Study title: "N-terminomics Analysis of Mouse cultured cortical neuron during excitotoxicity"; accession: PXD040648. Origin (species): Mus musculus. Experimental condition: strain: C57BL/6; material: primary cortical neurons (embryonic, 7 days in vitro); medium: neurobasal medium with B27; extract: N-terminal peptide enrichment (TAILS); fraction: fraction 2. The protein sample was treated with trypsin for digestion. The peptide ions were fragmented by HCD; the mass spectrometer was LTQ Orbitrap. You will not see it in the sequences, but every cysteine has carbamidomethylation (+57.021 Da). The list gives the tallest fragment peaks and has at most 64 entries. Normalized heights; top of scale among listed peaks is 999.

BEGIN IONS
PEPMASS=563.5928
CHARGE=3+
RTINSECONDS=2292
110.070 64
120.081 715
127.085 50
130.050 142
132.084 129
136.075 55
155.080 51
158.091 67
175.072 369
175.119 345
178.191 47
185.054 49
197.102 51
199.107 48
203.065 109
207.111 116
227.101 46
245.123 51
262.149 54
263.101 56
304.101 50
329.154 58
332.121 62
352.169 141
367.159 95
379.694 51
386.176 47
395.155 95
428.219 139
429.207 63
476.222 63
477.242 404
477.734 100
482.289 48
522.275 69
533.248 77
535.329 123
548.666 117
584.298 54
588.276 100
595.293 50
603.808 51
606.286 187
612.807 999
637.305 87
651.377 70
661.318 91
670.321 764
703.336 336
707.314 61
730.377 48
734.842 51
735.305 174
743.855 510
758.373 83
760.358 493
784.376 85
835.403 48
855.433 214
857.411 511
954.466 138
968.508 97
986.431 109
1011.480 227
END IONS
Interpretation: DSFDGRGPPGPESQSR 99%
Formula: C69H105N23O27
Monoisotopic mass: 1687.7550 Da
Error: +0.9 ppm
Intensity explained: 78%
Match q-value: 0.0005
Protein: Nuclear receptor coactivator 5 (Ncoa5, Q91W39)
Order not shown by the fragments: D1-S2, S13-Q14
Explained peaks: imm. F = 120.081; internal GP-CO = 127.085; internal GP = 155.080; y1-NH3 = 158.091; a2 = 175.072; y1 = 175.119; b2-H2O = 185.054; internal PE-CO = 199.107; b2 = 203.065; internal PE = 227.101; y2-NH3 = 245.123; y2 = 262.149; internal FD = 263.101; internal DGR = 329.154; b3-H2O = 332.121; y6^2 = 352.169; internal DGRG = 386.176; y8^2 = 429.207; internal FDGR = 476.222; y4 = 477.242; y9^2 = 477.734; b11-H2O^2 = 533.248; y11^2 = 584.298; y5-H2O = 588.276; y12-H2O^2 = 603.808; y5 = 606.286; y12^2 = 612.807; y13-H2O^2 = 661.318; y13^2 = 670.321; y6 = 703.336; a7 = 707.314; y14-H2O^2 = 734.842; b7 = 735.305; y14^2 = 743.855; y7 = 760.358; y8 = 857.411; y9 = 954.466; b10 = 986.431; y10 = 1011.480